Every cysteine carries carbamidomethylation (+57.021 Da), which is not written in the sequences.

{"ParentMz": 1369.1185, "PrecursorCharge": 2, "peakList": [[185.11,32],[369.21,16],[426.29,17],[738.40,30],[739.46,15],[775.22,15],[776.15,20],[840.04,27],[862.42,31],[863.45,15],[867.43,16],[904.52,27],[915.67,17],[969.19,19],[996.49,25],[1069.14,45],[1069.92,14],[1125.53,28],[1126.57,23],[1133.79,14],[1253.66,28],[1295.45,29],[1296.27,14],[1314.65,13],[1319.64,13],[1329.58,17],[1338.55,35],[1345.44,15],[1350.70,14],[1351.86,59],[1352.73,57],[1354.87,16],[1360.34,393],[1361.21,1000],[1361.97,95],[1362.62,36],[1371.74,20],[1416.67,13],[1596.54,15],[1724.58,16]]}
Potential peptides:
  QSQQEAEEEER(+10.01)EEEEEAQIIQR(+10.01), 99%
Elemental formula: C96[13C]12H173N25[15N]8O49 | Theoretical neutral mass: 2736.2225 Da | Backbone bonds with an ion: 9 of 21 | Source protein: Something about silencing protein 10 (UTP3, Q9NQZ2) | Residues: 149-170 | Stretches of unproven order: Q1-E5, A6-E8, E10-E13, A17-I19, I20-Q21
Annotated peaks:
ion	m/z
y1	185.11
y3	426.29
y6	738.40
y7	867.43
y8	996.49
y9	1125.53
y13^2	840.04
y14^2	904.52
y17^2	1069.14
b14-H2O^2	862.42
prec-H2O^2	1360.34
y6 isotope	739.46
y9 isotope	1126.57

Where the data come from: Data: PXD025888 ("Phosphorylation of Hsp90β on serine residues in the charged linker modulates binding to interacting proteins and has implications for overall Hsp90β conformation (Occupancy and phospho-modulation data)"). The sample was obtained from Homo sapiens. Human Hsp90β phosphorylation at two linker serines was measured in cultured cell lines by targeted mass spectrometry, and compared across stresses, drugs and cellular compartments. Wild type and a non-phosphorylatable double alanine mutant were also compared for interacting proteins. For these measurements the instrument was Orbitrap Fusion. MS2 resolution: low (0.5 m/z tolerance).